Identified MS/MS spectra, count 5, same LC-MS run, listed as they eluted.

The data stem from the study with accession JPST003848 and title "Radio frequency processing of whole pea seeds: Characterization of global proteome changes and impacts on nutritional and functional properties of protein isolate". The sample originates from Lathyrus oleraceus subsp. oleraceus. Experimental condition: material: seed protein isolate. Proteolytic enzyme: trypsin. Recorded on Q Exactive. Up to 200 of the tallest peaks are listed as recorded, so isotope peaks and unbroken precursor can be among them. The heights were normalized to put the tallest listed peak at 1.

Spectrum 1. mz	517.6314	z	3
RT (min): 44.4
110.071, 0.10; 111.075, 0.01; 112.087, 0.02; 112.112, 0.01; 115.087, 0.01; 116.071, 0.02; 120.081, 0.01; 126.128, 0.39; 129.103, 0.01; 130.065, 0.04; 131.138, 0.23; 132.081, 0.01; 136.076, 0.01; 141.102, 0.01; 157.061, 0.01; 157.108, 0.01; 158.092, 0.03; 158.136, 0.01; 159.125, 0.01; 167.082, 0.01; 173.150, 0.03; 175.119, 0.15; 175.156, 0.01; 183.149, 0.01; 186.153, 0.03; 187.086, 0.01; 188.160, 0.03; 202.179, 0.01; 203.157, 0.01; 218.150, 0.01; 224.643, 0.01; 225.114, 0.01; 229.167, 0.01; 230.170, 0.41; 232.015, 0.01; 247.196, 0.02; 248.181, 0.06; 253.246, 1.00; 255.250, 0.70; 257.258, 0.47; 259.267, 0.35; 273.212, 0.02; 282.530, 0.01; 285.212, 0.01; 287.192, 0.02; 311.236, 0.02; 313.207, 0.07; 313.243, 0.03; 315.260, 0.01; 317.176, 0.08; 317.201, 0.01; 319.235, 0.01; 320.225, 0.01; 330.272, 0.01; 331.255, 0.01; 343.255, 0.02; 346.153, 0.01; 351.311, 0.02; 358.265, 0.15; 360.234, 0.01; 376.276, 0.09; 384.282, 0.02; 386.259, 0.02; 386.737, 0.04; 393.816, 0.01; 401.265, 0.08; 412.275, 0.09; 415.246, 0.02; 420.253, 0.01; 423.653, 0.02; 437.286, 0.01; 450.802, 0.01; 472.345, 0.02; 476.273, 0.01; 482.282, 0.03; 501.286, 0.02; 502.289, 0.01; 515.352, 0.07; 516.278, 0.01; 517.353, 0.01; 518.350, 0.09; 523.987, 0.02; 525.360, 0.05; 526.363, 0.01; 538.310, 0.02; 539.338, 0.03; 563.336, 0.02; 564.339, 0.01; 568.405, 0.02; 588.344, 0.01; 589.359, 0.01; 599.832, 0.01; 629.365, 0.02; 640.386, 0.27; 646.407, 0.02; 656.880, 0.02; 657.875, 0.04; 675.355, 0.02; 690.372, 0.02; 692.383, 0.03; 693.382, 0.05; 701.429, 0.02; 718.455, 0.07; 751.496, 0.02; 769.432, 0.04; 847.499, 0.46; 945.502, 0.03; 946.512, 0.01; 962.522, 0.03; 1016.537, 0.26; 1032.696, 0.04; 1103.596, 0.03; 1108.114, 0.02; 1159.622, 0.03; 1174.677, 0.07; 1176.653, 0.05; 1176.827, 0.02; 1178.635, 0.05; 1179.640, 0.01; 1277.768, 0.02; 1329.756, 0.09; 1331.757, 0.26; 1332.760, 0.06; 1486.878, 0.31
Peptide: [+229.1629]-M[+15.9949]VLDEWK[+229.1629]R
Reliability: good
Molecular formula: C64[13C]8H117N15[15N]2O18S; Explained intensity: 31%; Backbone bonds with an ion: 6 of 7; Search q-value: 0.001; Species: Pisum sativum
Explained peaks: 847.50 is y4 | 230.17 is whole tag | 126.13 is tag reporter | 640.39 is b4-CH4SO | 131.14 is tag reporter | 175.12 is y1 | 412.28 is b2-CH4SO | 718.46 is y3 | 1174.68 is y7 | 515.35 is y2-NH3 | 525.36 is b3-CH4SO | 769.43 is b5-CH4SO | 945.50 is y5-NH3 | 962.52 is y5 | 158.09 is y1-NH3 | 112.09 is Imm-R-NH3 | 415.25 is y4-H2O 2+ | 701.43 is y3-NH3 | 538.31 is y6 2+ | 589.36 is b3 | 476.27 is b2 | 157.11 is y1-H2O | 946.51 is y5-NH3 isotope | 526.36 is b3-CH4SO isotope

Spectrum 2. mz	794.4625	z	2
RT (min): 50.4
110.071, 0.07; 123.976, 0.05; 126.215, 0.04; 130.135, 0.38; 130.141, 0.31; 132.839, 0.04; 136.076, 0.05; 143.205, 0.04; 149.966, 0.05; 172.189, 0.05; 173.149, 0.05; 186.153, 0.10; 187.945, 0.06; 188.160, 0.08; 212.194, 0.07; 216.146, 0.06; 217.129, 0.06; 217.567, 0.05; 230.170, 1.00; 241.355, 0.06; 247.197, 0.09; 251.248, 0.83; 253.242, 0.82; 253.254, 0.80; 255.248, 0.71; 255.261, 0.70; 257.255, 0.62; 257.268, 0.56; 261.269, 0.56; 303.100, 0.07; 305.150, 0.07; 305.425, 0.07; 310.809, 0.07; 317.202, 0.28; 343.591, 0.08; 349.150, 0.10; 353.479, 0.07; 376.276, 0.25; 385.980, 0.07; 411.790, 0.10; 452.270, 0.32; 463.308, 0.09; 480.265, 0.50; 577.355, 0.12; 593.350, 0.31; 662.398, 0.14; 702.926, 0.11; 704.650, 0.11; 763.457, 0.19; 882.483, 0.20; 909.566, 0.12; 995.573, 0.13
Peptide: [+229.1629]-SYIIGYQASK[+229.1629]
Reliability: firm
Molecular formula: C68[13C]8H120N14[15N]2O20; Explained intensity: 36%; Backbone bonds with an ion: 8 of 9; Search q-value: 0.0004; Species: Pisum sativum
Explained peaks: 230.17 is whole tag | 480.27 is b2 | 130.14 is tag reporter | 452.27 is a2 | 130.14 is tag reporter | 593.35 is b3 | 317.20 is b1 | 376.28 is y1 | 882.48 is y6 | 763.46 is b5 | 662.40 is y4 | 995.57 is y7 | 349.15 is internal GYQ | 463.31 is y2 | 136.08 is Imm-Y

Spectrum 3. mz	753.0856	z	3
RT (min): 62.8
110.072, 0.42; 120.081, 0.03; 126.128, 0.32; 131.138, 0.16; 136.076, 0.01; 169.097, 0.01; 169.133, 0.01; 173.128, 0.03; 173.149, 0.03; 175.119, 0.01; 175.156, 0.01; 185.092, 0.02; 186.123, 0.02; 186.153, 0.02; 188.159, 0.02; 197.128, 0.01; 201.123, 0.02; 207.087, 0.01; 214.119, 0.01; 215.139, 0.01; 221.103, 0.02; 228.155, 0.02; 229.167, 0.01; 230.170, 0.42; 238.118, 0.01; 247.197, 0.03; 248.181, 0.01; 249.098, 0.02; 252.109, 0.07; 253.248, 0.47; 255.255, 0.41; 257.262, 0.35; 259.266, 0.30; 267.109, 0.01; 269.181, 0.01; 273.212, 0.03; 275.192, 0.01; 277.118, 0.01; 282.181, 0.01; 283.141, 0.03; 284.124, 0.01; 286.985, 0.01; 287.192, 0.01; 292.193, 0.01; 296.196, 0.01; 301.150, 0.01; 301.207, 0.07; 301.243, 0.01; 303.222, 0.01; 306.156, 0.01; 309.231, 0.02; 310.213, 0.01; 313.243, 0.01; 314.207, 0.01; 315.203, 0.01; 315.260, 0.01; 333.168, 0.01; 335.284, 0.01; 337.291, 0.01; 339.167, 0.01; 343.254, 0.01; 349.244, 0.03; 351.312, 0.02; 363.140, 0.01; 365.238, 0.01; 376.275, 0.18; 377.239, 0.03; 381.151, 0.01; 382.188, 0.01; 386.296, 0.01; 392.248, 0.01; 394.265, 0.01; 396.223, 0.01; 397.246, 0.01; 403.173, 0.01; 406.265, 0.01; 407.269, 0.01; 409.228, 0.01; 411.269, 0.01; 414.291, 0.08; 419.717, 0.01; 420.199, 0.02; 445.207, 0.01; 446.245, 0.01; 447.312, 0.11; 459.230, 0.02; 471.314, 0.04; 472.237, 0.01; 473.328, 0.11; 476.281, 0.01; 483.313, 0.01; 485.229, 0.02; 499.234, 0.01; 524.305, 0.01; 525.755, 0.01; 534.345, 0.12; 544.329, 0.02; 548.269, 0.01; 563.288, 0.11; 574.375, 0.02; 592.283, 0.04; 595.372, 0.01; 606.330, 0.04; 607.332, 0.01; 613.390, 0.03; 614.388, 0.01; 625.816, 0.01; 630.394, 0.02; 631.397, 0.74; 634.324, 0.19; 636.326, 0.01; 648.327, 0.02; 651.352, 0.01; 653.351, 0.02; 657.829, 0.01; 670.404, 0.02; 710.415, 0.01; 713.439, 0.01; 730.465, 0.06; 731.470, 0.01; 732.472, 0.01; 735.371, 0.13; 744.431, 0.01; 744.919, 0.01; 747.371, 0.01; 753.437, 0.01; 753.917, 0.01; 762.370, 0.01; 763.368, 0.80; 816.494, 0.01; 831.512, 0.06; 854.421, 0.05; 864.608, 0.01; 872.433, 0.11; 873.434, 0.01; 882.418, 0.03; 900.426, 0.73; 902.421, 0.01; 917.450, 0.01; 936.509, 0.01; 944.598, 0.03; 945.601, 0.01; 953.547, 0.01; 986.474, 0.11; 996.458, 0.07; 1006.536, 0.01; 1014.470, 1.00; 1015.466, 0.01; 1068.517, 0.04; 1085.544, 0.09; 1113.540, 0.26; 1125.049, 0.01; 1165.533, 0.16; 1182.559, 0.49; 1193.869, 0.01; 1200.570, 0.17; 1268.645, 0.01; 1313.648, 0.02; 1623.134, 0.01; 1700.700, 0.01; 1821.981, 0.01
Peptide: [+229.1629]-ALC[+45.9877]AEHNVSLLTVPSAK[+229.1629]
Reliability: good
Explained peaks: 1014.47 is b7 | 763.37 is b5 | 631.40 is y4 | 900.43 is b6 | 1182.56 is b9-H2O | 230.17 is whole tag | 110.07 is Imm-H | 126.13 is tag reporter | 1113.54 is b8 | 634.32 is b4 | 376.28 is y1 | 1200.57 is b9 | 131.14 is tag reporter | 735.37 is a5 | 534.35 is y3 | 447.31 is y2 | 986.47 is a7 | 872.43 is a6 | 563.29 is b3 | 1085.54 is a8 | 414.29 is b2 | 301.21 is b1 | 252.11 is internal HN | 996.46 is b7-H2O | 831.51 is y6 | 730.47 is y5 | 606.33 is a4 | 273.21 is a1 | 882.42 is b6-H2O | 613.39 is y4-H2O | 283.14 is internal NVS-H2O | 173.13 is internal SL-CO | 944.60 is y7 | 186.12 is internal NV-CO | 201.12 is internal SL | 1313.65 is b10 | 648.33 is b10-H2O 2+ | 249.10 is internal EH-H2O | 185.09 is internal PS | 214.12 is internal NV | 215.14 is internal LT | 267.11 is internal EH | 197.13 is internal VP | 386.30 is a2 | 548.27 is b8-H2O 2+ | 314.21 is internal SLL | 301.15 is internal NVS | 731.47 is y5 isotope | 381.15 is internal EHN | 169.13 is internal VP-CO | 713.44 is y5-NH3 | 363.14 is internal EHN-H2O | 296.20 is internal SLL-H2O | 614.39 is y4-H2O isotope | 1015.47 is b7 isotope | 945.60 is y7 isotope | 873.43 is a6 isotope | 732.47 is y5 2nd isotope | 607.33 is a4 isotope

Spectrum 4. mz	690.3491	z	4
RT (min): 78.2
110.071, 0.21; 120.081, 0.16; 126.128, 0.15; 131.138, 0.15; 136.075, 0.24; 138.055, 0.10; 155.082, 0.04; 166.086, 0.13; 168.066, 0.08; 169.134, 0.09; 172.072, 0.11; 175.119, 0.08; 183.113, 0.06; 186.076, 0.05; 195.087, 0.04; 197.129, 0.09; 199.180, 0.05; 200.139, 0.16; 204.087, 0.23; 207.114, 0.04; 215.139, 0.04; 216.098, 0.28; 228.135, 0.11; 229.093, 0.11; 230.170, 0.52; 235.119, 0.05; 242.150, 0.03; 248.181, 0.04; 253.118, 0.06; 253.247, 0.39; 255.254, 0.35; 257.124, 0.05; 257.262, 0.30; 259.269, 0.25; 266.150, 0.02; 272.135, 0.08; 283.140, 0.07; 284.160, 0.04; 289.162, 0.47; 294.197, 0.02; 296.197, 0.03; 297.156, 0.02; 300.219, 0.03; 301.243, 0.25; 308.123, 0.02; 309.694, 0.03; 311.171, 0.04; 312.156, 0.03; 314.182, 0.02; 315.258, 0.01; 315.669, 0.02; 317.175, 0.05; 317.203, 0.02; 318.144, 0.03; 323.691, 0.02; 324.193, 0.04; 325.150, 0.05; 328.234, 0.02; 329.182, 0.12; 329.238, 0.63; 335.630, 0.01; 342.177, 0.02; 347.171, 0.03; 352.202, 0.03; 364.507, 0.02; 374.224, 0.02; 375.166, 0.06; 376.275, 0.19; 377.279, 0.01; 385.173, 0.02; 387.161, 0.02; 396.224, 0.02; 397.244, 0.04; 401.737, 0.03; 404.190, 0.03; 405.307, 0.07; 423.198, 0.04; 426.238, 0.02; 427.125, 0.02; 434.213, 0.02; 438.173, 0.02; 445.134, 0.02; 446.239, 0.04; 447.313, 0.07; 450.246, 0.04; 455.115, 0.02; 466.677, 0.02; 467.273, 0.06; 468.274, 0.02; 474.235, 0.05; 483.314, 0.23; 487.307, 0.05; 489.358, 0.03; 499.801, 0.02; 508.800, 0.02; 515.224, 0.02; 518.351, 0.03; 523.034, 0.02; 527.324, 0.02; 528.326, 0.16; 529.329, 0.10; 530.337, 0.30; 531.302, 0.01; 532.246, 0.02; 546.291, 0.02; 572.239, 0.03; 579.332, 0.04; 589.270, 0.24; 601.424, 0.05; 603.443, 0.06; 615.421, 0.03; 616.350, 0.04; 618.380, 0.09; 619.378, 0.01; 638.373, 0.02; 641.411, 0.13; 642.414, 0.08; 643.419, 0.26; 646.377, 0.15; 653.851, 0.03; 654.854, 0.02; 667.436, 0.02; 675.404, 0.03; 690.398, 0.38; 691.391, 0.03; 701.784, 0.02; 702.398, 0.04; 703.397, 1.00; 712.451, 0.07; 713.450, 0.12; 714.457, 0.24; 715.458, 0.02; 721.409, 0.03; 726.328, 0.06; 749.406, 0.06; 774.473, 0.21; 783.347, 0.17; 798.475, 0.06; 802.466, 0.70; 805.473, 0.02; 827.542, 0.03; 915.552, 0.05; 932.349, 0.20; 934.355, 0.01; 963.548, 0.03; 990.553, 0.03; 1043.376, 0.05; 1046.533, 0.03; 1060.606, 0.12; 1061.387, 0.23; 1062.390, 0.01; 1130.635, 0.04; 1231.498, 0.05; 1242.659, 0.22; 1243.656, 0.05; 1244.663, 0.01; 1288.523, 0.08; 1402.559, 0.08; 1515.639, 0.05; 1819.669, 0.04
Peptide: [+229.1629]-VPGYGVITNIINGGIEC[+45.9877]GHGQDNR
Reliability: good
Explained peaks: 703.40 is b5 | 802.47 is b6 | 329.24 is b1 | 230.17 is whole tag | 289.16 is y2 | 216.10 is internal TN | 301.24 is a1 | 136.08 is Imm-Y | 589.27 is y5 | 483.31 is b3 | 1061.39 is y9 | 774.47 is a6 | 110.07 is Imm-H | 932.35 is y8 | 783.35 is y7 | 200.14 is internal NI-CO | 131.14 is tag reporter | 126.13 is tag reporter | 646.38 is b4 | 329.18 is internal ITN | 229.09 is internal NGG | 172.07 is internal NG | 228.14 is internal NI | 618.38 is a4 | 197.13 is internal IT-H2O | 1288.52 is y12 | 1402.56 is y13 | 272.14 is y2-NH3 | 175.12 is y1 | 375.17 is internal PGYG | 726.33 is y6 | 915.55 is b7 | 1231.50 is y11 | 1043.38 is y9-H2O | 474.24 is internal PGYGV | 1515.64 is y14 | 195.09 is internal GH | 311.17 is internal ITN-H2O | 155.08 is internal PG | 215.14 is internal IT | 1130.64 is b9 | 572.24 is y5-NH3 | 318.14 is internal PGY | 675.40 is a5 | 404.19 is y3 | 701.78 is y13 2+ | 466.68 is y8 2+ | 515.22 is y4-NH3 | 438.17 is internal HGQD | 342.18 is internal INGG | 532.25 is y4 | 387.16 is y3-NH3 | 1062.39 is y9 isotope | 619.38 is a4 isotope

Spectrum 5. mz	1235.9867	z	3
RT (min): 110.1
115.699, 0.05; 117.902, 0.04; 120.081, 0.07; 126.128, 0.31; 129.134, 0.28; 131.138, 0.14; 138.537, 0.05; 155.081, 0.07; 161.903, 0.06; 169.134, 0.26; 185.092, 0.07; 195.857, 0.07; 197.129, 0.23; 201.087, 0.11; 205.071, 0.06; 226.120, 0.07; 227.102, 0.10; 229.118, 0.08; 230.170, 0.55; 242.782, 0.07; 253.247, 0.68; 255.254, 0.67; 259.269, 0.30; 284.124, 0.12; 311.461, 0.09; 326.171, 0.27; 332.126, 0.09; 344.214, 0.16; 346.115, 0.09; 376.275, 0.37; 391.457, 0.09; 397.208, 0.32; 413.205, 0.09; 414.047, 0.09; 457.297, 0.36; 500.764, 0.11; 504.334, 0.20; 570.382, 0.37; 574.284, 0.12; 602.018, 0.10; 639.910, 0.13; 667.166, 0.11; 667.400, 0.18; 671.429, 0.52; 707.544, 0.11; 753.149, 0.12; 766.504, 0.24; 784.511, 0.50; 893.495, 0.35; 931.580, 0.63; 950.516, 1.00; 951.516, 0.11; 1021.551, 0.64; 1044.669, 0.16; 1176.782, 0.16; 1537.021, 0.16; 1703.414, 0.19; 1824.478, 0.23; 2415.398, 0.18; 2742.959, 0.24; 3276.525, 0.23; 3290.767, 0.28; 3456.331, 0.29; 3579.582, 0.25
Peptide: [+229.1629]-NLLTLFLNNEGDISPVEAMEAAIAGPEYQK[+229.1629]
Reliability: good
Molecular formula: C160[13C]8H267N37[15N]2O52S; Explained intensity: 62%; Backbone bonds with an ion: 13 of 29; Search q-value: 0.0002
Explained peaks: 950.52 is y6 | 1021.55 is y7 | 931.58 is b6 | 230.17 is whole tag | 671.43 is b4 | 784.51 is b5 | 376.28 is y1 | 570.38 is b3 | 457.30 is b2 | 893.50 is y5 | 397.21 is internal PVEA | 126.13 is tag reporter | 129.13 is tag reporter | 326.17 is internal PVE | 169.13 is internal PV-CO | 766.50 is b5-H2O | 197.13 is internal PV | 504.33 is y2 | 667.40 is y3 | 1044.67 is b7 | 344.21 is b1 | 131.14 is tag reporter | 284.12 is internal GPE | 951.52 is y6 isotope | 201.09 is internal EA | 227.10 is internal PE | 332.13 is internal EAM | 413.21 is internal DISP | 229.12 is internal DI | 120.08 is Imm-F | 226.12 is internal AGP | 185.09 is internal SP | 155.08 is internal GP